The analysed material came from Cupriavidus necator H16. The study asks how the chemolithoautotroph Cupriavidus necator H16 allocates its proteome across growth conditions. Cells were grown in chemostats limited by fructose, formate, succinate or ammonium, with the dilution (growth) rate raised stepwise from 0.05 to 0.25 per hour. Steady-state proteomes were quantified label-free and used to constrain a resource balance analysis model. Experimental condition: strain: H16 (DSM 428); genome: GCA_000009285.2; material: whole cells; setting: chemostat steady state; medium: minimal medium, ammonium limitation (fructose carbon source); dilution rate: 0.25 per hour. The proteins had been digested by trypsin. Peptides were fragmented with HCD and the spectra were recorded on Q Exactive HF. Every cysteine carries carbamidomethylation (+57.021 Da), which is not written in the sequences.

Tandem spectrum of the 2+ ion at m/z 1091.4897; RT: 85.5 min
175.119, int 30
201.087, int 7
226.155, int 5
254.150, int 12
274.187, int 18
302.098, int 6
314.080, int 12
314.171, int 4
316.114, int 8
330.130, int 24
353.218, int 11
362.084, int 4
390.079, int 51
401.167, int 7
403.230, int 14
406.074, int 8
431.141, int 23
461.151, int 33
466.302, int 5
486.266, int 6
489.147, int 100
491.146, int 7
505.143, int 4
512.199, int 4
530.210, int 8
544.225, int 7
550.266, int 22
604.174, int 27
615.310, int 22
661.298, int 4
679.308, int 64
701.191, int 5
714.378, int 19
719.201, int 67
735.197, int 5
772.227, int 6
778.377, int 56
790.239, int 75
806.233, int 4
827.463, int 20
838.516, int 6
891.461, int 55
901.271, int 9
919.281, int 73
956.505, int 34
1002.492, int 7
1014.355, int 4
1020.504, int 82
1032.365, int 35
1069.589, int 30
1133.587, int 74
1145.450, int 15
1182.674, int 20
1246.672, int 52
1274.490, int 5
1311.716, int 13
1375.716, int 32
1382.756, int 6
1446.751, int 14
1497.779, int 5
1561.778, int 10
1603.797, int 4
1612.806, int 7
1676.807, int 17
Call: CDMVDDAELLELVEM(ox)EVR (prob. 0.99)
Precursor mass error: +0.4 ppm
Bond coverage: 14 of 17
Protein match: Elongation factor Tu (tuf1, Q0K5Z9)
Location: 138-155
Organism: Cupriavidus necator
Precursor neutral mass: 2180.965 Da
Marked peaks:
y_1: 175.119
y_2: 274.187
internal-DDA: 302.098
internal-AEL: 314.171
internal-DAE: 316.114
internal-VDD: 330.130
internal-VDDA: 401.167
y_3: 403.230
internal-DDAE: 431.141
y_4-CH4SO: 486.266
y_4: 550.266
y_5-CH4SO: 615.310
y_5-H2O: 661.298
y_5: 679.308
y_6-CH4SO: 714.378
y_6: 778.377
y_7-CH4SO: 827.463
y_7: 891.461
y_8-CH4SO: 956.505
y_8-H2O: 1002.492
y_8: 1020.504
y_9-CH4SO: 1069.589
y_9: 1133.587
y_10-CH4SO: 1182.674
y_10: 1246.672
y_11-CH4SO: 1311.716
y_11: 1375.716
y_12-CH4SO: 1382.756
y_12: 1446.751
y_13-CH4SO: 1497.779
y_13: 1561.778
y_14-CH4SO: 1612.806
y_14: 1676.807